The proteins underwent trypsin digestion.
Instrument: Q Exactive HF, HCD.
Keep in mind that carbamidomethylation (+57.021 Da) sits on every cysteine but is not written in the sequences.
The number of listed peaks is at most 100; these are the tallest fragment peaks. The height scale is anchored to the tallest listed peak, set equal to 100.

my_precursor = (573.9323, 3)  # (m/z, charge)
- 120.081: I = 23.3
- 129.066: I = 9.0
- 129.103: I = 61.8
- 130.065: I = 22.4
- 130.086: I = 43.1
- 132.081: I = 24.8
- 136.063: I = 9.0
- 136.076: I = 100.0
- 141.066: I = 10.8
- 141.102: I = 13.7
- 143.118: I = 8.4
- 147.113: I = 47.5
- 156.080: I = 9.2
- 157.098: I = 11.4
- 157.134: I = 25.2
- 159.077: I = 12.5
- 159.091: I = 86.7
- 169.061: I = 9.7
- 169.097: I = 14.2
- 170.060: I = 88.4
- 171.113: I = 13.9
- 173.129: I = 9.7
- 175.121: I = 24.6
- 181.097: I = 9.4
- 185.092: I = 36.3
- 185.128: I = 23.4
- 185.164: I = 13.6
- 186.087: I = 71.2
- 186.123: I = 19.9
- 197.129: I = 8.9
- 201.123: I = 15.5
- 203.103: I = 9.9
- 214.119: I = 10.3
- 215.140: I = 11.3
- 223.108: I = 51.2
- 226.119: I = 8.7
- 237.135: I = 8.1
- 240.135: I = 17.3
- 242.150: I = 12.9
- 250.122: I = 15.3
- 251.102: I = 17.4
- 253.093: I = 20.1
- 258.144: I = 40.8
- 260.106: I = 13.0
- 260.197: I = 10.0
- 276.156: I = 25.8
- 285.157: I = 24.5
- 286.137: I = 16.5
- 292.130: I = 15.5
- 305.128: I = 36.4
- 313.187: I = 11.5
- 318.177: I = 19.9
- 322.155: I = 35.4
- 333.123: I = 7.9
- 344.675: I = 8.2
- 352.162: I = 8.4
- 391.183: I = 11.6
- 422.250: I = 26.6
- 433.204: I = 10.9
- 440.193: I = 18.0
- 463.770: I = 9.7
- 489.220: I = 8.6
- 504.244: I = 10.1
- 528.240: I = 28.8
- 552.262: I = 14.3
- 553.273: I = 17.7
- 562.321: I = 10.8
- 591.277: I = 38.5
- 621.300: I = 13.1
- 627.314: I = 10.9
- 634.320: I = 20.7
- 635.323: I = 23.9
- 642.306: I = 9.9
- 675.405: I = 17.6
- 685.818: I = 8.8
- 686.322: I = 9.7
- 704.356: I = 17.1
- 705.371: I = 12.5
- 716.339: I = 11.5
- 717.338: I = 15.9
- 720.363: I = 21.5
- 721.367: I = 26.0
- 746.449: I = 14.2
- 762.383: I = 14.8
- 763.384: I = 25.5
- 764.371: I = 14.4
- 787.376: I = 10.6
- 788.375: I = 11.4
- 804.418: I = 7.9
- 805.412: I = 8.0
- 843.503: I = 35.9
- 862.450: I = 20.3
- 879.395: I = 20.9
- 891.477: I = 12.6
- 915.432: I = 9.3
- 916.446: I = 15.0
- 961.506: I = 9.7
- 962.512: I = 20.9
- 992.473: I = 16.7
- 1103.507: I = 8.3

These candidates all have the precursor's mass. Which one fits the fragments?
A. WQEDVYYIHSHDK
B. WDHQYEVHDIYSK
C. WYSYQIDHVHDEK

Result: C, WYSYQIDHVHDEK. Ion matches (b and y): 1 for A, 2 for B and 11 for C.

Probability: 0.99
Peaks accounted for: y1 = 147.113, y2 = 276.156, y3 = 391.183, y4 = 528.240, y5 = 627.314, y6 = 764.371, y7 = 879.395, y7^2 = 440.193, y8 = 992.473, y10^2 = 642.306, y11^2 = 685.818, y1-18 = 129.103, y1-17 = 130.086, y2-18 = 258.144, y9-17 = 1103.507, y9-17^2 = 552.262, a2 = 322.155, internal DHV = 352.162, internal DHVH = 489.220, imm(Y) = 136.076, imm(W) = 159.091, y11^2 iso1 = 686.322
Looks chimeric with: ALAGIVNTSSGR [z=2] - b2 = 185.128, b4 = 313.187, y6 = 621.300, y7 = 720.363, y10 = 961.506